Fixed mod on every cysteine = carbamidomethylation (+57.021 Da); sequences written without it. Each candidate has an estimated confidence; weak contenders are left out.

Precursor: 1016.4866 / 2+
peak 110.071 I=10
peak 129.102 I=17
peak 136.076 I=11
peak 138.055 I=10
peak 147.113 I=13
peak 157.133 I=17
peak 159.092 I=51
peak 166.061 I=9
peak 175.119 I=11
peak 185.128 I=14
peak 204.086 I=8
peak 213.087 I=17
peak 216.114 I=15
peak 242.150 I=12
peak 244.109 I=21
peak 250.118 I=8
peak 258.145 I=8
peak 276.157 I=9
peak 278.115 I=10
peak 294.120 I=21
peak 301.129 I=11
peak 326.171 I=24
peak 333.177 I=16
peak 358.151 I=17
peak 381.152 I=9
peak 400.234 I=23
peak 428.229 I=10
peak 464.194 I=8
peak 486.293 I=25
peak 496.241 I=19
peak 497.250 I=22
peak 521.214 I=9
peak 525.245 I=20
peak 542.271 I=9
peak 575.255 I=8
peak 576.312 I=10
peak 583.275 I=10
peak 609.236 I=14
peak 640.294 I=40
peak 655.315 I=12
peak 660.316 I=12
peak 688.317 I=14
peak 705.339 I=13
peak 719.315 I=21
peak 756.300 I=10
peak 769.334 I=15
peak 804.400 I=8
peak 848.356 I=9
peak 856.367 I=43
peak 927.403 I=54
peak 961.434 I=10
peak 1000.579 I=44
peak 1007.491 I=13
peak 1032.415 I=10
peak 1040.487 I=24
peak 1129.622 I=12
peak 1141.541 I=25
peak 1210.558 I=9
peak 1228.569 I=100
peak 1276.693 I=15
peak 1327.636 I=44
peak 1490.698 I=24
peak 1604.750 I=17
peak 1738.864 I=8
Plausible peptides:
1. ALGWNYVSTLASEGSYGEK: 99%
Modified residues: none
Formula: C91H134N22O31
Monoisotopic mass: 2030.9585 Da
Explained intensity: 69%
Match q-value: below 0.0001
Protein's organism: Mus musculus
Precursor neutral mass: 2030.959 Da
Marked peaks:
129.102: y(1)-H2O+
136.076: Imm-Y
147.113: y(1)+
157.133: a(2)+
159.092: Imm-W
185.128: b(2)+
216.114: int(GW-CO)
242.150: b(3)+
244.109: int(GW)
250.118: int(NY-CO)
258.145: y(2)-H2O+
276.157: y(2)+
278.115: int(NY)
301.129: int(WN)
333.177: y(3)+
358.151: int(GWN)
400.234: a(4)+
428.229: b(4)+
464.194: int(WNY)
496.241: y(4)+
521.214: int(GWNY)
525.245: b(5)-NH3+
542.271: b(5)+
583.275: y(5)+
640.294: y(6)+
655.315: y(13)-H2O++
705.339: b(6)+
769.334: y(7)+
804.400: b(7)+
856.367: y(8)+
927.403: y(9)+
1007.491: prec-H2O++
1040.487: y(10)+
1141.541: y(11)+
1210.558: y(12)-H2O+
1228.569: y(12)+
1327.636: y(13)+
1490.698: y(14)+
1604.750: y(15)+

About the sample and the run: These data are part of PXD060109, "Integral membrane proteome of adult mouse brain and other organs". Taxonomy: Mus musculus. Sample details: genotype: wild type; material: forebrain; extract: integral membrane fraction (carbonate-extracted); time: adult. Digestion was done with trypsin.